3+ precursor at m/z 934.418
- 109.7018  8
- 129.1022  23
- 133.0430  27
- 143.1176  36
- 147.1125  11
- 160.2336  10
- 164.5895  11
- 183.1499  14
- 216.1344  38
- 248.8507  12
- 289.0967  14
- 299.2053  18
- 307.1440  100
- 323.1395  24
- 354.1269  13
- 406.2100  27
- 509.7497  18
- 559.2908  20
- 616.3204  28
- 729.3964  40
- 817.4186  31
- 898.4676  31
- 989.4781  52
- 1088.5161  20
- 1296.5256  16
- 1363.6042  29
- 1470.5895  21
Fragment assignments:
  307.1440 y2
  989.4781 y10
  729.3964 b6
  817.4186 y8
  616.3204 b5
  406.2100 y3
  133.0430 imm C(cam)
  129.1022 y1-H2O
  1470.5895 y14
  1088.5161 b10
  299.2053 b2
  1296.5256 y12
  289.0967 internal C[Carbamidomethyl]AG
  147.1125 y1
Best match: IK[Carbamidomethyl]DAMIC[Carbamidomethyl]AGASGVSSC[Carbamidomethyl]M[Oxidation]GDSGGPLVC[Carbamidomethyl]K, probability 0.25; else [Carbamidomethyl]-IKDAMIC[Carbamidomethyl]AGASGVSSC[Carbamidomethyl]M[Oxidation]GDSGGPLVC[Carbamidomethyl]K, probability 0.15
The fragments leave the site open.

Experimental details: Proteins were subjected to digestion with trypsin. Fragmentation method: HCD.